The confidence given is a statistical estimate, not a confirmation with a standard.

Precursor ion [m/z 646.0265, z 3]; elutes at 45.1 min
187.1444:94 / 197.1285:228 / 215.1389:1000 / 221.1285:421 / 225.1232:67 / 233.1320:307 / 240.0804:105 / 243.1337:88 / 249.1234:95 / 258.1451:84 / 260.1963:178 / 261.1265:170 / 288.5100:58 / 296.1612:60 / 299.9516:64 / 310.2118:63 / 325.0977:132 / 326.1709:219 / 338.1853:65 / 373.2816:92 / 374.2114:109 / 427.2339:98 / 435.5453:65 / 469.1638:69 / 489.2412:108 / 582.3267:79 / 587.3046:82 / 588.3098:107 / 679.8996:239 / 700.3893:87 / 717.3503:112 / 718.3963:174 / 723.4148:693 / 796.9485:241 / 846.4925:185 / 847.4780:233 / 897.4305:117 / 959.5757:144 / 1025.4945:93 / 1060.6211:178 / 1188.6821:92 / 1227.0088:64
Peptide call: EITFSGLQTIKESELLK
Posterior probability: 99%
Other contenders: n/a
Mods: none
Chemical formula: C87H146N20O29
Calculated monoisotopic mass: 1935.0565 Da
Error: +0.6 ppm
Share of listed intensity explained: 66%
Bonds covered: 11 of 16
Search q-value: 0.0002
Species: Chlorobaculum tepidum
Observed mass: 1935.058 Da
Residues whose order the peaks leave open: E1-I2, G6-L7, E12-E14, L16-K17
Matched peaks:
260.1963,y2
373.2816,y3
187.1444,y3^2+
718.3963,y6
846.4925,y7
959.5757,y8
1060.6211,y9
1188.6821,y10
679.8996,y12^2+
723.4148,y13^2+
796.9485,y14^2+
847.4780,y15^2+
243.1337,b2
700.3893,y6-H2O
225.1232,b2-H2O
326.1709,b3-H2O
215.1389,a2
221.1285,int TF-CO
249.1234,int TF
258.1451,int KE

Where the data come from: Taxonomy: Chlorobaculum tepidum TLS. Recorded for this sample: material: extracellular sulfur globules; time: 40 hours post incubation. Enzyme used for proteolysis: trypsin. Fragmentation was done with HCD.